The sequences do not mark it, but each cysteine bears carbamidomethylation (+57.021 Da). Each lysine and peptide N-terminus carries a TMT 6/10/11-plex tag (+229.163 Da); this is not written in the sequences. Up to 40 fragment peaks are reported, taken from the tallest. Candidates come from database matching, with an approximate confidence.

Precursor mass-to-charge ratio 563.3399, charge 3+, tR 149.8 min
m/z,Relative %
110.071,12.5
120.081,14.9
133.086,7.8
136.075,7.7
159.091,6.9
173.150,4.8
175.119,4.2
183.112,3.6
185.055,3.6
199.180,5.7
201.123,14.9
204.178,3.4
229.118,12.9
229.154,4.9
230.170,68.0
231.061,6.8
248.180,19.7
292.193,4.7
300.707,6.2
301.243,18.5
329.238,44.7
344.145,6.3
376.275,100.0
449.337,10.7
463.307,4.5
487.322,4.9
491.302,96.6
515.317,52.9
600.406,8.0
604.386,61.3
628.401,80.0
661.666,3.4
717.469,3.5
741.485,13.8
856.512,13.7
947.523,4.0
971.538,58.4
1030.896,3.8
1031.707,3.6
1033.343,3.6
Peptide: VWLIDDILDK
Est. probability: 0.99
Alternatives: nothing close
Elemental formula: C74[13C]8H132N14[15N]2O21 | Calculated monoisotopic mass: 1686.9962 Da | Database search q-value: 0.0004 | Observed mass: 1686.998 Da | Order taken from the database: none
Fragment matches: 159.091: immonium W | 201.123: internal ID-CO | 229.118: internal ID | 230.170: tag ion | 231.061: internal DD | 301.243: a1 | 329.238: b1 | 344.145: internal IDD | 376.275: y1 | 487.322: a2 | 491.302: y2 | 515.317: b2 | 600.406: a3 | 604.386: y3 | 628.401: b3 | 717.469: y4 | 741.485: b4 | 856.512: b5 | 947.523: y6 | 971.538: b6

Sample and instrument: Taxonomy: Mus musculus. Lysis in urea, Lys-C/trypsin digestion, TMT10plex labelling, pooled, basic pH reverse-phase fractionation into 18 fractions, nanoLC-MS/MS on Q Exactive Plus, data-dependent acquisition. Sample details: material: primary lung fibroblasts; tmt channels: control, hypoosmotic, hyperosmotic, low temperature, high temperature (duplicates) mixed in one run. The peptides result from digestion with trypsin. Acquired with HCD fragmentation.